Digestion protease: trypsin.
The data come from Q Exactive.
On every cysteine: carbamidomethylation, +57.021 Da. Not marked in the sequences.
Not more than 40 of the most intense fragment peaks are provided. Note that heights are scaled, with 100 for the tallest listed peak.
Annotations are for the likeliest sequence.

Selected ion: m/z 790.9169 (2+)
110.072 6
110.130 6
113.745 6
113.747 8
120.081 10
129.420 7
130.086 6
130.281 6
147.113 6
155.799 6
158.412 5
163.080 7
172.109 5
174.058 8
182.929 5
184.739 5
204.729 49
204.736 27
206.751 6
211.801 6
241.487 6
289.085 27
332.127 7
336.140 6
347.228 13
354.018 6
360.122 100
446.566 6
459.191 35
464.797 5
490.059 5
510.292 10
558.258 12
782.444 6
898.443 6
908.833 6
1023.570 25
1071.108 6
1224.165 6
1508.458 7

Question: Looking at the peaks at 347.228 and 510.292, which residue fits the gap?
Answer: The match is tyrosine (Y): gap 163.064, residue mass 163.063.

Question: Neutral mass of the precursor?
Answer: 1579.819 Da, obtained as 2 × (m/z − 1.00728).

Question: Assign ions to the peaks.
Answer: 130.086 y1-NH3+; 147.113 y1+; 174.058 b1+; 289.085 b2+; 332.127 a3+; 347.228 y3+; 360.122 b3+; 459.191 b4+; 510.292 y4+; 558.258 b5+; 1023.570 y9+

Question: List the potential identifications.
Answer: [Acetyl]-MDAVVLEASLYTVK
P(correct): 0.99

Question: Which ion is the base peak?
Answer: m/z 360.122, ion b3+, the first 3 residues (MDA), charge 1+.

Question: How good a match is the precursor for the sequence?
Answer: Calculated m/z: 790.9156; error: +1.6 ppm.